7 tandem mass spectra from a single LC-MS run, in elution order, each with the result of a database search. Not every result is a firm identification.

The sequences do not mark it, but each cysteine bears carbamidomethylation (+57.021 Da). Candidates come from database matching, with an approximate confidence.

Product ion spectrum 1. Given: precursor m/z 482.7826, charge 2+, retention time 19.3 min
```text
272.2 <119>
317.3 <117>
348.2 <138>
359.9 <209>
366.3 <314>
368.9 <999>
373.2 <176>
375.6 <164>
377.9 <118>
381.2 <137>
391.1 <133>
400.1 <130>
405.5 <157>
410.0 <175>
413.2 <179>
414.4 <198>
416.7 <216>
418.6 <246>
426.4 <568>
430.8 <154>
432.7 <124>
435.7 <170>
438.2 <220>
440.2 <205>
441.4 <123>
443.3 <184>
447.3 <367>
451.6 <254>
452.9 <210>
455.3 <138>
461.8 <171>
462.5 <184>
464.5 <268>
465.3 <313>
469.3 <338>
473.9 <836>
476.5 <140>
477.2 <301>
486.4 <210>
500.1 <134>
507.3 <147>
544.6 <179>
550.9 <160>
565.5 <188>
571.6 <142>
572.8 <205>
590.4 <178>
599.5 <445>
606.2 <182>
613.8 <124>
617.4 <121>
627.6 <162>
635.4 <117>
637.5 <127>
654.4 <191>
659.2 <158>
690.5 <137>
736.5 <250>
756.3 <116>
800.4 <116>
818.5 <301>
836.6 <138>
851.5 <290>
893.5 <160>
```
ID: unassigned

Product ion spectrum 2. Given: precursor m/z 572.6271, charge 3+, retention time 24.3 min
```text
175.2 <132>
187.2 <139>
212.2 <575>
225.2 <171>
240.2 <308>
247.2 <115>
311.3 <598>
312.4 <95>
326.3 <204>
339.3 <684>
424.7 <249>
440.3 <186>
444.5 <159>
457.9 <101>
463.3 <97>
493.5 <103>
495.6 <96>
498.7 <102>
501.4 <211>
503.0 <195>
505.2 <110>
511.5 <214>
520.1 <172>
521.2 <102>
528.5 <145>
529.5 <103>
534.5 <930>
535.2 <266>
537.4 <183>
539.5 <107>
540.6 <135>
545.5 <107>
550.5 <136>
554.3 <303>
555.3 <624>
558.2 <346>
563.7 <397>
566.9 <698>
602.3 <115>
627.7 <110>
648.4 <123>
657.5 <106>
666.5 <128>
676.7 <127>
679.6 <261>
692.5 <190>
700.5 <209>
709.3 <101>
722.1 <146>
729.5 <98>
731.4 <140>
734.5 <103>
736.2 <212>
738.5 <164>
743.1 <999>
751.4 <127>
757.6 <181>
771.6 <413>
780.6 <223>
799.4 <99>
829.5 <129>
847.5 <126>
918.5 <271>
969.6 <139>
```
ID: DVTERVERENELAR
Certainty: high
Theoretical neutral mass: 1714.8598 Da
Explained intensity: 26%
Interpreted peaks: {"y1": 175.2, "y7 2+": 444.5, "b8 2+": 493.5, "y13 3+": 534.5, "y9 2+ or b9 2+": 558.2, "precursor-H2O 3+": 566.9, "y5": 602.3, "b11 2+": 679.6, "y6": 731.4, "b12 2+": 736.2, "y12 2+": 751.4, "b13 2+": 771.6, "b7": 829.5}

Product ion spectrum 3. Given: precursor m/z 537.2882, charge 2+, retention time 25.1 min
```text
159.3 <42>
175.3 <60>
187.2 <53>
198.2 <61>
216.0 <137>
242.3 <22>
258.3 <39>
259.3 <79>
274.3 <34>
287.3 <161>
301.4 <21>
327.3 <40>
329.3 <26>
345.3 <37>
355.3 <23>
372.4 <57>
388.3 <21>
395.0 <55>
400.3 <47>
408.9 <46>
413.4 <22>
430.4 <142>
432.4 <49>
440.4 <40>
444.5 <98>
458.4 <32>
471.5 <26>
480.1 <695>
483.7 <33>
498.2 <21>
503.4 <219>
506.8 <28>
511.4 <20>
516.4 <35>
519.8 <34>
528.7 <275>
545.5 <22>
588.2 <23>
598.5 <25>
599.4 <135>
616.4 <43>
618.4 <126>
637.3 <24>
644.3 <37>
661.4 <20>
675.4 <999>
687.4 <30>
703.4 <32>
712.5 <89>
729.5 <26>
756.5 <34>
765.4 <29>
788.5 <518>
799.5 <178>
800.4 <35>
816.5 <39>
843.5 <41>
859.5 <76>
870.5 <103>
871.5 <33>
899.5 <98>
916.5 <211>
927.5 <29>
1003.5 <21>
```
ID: EGAATDVVRR
Certainty: high
Other possibilities: DEQRLSAVR, very low
Theoretical neutral mass: 1072.5625 Da
Explained intensity: 17%
Interpreted peaks for the leading candidate: {"a2": 159.3, "y1": 175.3, "b2": 187.2, "b3": 258.3, "a4": 301.4, "b4": 329.3, "y7 2+": 408.9, "y3": 430.4, "y8 2+": 444.5, "y4-H2O": 511.4, "precursor-H2O 2+": 528.7, "b6": 545.5, "a7": 616.4, "y7": 816.5, "b9": 899.5}

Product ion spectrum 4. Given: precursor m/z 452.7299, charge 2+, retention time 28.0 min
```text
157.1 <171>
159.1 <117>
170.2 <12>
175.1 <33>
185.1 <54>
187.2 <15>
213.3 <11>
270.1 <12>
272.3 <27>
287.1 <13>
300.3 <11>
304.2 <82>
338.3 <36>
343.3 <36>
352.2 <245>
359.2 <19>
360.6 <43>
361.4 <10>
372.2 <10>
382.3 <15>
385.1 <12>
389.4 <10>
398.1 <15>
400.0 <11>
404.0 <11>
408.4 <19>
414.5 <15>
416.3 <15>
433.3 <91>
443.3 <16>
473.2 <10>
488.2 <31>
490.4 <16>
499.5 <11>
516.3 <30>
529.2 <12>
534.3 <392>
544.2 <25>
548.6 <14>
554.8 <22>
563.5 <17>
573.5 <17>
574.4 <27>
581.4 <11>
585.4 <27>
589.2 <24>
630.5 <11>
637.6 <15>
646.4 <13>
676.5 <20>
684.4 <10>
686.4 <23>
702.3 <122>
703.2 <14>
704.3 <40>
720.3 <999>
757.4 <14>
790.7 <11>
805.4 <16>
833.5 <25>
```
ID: ALWTEER
Certainty: very high
Theoretical neutral mass: 903.4450 Da
Explained intensity: 68%
Interpreted peaks: {"a2 or y1-H2O": 157.1, "imm W": 159.1, "y1": 175.1, "b2": 185.1, "y2": 304.2, "a3": 343.3, "y5 2+": 360.6, "y3": 433.3, "y4-H2O": 516.3, "y4": 534.3, "y5-H2O or a6": 702.3, "y5": 720.3, "y6": 833.5}

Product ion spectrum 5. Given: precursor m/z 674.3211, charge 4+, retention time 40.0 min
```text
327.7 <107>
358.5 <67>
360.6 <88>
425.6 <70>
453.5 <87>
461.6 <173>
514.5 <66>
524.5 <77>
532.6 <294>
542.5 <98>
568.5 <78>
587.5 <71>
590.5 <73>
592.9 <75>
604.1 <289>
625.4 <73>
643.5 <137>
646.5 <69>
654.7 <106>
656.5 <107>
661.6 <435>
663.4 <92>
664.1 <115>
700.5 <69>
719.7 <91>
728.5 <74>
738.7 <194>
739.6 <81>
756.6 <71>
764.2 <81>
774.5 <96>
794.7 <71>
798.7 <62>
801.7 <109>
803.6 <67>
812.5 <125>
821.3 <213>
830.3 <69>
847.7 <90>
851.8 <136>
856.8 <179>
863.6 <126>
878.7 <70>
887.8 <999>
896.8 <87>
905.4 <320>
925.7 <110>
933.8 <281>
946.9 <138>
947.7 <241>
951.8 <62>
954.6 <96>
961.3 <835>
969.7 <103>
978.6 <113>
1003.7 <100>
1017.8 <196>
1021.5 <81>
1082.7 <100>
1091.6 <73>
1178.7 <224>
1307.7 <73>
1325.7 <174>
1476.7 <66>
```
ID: APEPDVERFHEFFGDFLEATGQR
Certainty: high
Theoretical neutral mass: 2693.2510 Da
Explained intensity: 48%
Interpreted peaks: {"y3": 360.6, "y4": 461.6, "y5-H2O": 514.5, "y5": 532.6, "y6-H2O": 643.5, "b11 2+": 654.7, "y6": 661.6, "b7": 738.7, "b7 13C": 739.6, "y7-H2O": 756.6, "y7": 774.5, "b13 2+": 801.7, "b14-H2O 2+": 821.3, "b14 2+": 830.3, "b15-H2O 2+": 878.7, "b15 2+": 887.8, "b16 2+": 961.3, "b17 2+": 1017.8, "b10": 1178.7, "b11": 1307.7}

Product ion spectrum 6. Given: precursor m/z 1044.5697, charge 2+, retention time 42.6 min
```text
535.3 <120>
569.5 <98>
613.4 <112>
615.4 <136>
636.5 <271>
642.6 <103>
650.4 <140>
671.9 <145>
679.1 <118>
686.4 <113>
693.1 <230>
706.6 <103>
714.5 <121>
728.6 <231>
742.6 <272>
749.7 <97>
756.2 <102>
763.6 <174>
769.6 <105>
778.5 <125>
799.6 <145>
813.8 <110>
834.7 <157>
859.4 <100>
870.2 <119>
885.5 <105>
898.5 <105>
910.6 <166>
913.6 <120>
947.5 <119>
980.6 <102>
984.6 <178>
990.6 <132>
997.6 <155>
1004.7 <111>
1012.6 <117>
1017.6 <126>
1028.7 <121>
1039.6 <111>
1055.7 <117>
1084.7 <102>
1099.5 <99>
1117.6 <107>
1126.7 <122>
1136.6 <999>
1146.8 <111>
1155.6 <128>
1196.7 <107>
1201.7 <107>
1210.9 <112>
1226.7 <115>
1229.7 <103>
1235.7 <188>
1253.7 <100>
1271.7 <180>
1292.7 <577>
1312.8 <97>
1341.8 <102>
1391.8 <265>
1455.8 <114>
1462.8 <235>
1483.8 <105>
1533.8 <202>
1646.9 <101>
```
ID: no peptide assigned

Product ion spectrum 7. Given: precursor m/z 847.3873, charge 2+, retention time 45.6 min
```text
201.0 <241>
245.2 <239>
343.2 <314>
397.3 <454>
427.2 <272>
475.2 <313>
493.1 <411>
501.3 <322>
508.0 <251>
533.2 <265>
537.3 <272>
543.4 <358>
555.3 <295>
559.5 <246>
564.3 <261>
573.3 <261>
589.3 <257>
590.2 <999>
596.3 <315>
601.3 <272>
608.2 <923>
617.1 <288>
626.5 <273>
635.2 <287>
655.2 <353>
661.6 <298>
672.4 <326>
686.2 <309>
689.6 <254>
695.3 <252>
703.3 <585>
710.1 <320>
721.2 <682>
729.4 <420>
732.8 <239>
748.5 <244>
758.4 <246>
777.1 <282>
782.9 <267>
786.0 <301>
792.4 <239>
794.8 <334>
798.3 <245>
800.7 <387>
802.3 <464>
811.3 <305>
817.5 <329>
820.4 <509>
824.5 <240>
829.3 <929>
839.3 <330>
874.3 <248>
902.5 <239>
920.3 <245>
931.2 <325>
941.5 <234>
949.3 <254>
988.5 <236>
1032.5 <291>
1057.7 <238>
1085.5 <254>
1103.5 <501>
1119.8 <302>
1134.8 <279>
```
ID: none found

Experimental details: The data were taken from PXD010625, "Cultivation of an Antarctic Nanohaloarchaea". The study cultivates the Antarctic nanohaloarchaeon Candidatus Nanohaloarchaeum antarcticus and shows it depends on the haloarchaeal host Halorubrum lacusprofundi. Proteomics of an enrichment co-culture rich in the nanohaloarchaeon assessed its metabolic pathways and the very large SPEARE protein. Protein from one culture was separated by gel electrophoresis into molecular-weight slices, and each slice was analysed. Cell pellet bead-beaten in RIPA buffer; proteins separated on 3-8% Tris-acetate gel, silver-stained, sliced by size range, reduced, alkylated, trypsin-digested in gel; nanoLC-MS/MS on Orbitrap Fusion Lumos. Digestion was done with trypsin. What were the spectra measured on? Orbitrap Fusion Lumos. MS2 resolution: low (0.5 m/z tolerance).